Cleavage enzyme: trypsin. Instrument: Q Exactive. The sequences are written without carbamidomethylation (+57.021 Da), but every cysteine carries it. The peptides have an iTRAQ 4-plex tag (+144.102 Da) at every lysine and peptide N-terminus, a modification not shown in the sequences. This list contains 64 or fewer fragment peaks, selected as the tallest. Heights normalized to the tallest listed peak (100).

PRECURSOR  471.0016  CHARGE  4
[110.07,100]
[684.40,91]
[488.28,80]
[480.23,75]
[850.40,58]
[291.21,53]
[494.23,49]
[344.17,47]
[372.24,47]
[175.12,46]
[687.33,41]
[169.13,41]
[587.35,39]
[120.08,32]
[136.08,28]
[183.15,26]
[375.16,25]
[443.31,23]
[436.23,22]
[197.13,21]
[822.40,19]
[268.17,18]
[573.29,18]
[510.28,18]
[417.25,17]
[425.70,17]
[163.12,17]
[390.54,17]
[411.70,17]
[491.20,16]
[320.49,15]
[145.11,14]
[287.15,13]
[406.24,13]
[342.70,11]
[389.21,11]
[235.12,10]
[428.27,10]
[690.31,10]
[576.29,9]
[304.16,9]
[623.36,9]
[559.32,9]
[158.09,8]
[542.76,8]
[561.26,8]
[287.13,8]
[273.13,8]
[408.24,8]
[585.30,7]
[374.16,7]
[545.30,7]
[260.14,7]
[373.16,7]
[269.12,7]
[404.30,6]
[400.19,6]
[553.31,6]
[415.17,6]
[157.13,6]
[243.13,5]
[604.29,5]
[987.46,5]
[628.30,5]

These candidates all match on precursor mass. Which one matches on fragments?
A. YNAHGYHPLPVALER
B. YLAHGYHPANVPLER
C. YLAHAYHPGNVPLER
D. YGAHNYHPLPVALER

D, which is YGAHNYHPLPVALER.

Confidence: 0.99
Explained peaks: 110.07 Imm-H, 684.40 y6+, 488.28 y4+, 850.40 b6+, 494.23 b7++, 344.17 b5++, 175.12 y1+, 687.33 b5+, 169.13 internal PV-CO, 587.35 y5+, 136.08 Imm-Y, 436.23 b3+, 197.13 internal PV, 822.40 a6+, 268.17 internal PVA, 573.29 b4+, 417.25 y3+, 425.70 b6++, 145.11 cleaved tag, 287.15 b4++, 342.70 y6++, 235.12 internal HP, 304.16 y2+, 158.09 y1-NH3+, 542.76 b8++, 287.13 y2-NH3+, 408.24 a3+, 415.17 internal HNY, 243.13 internal LE, 987.46 b7+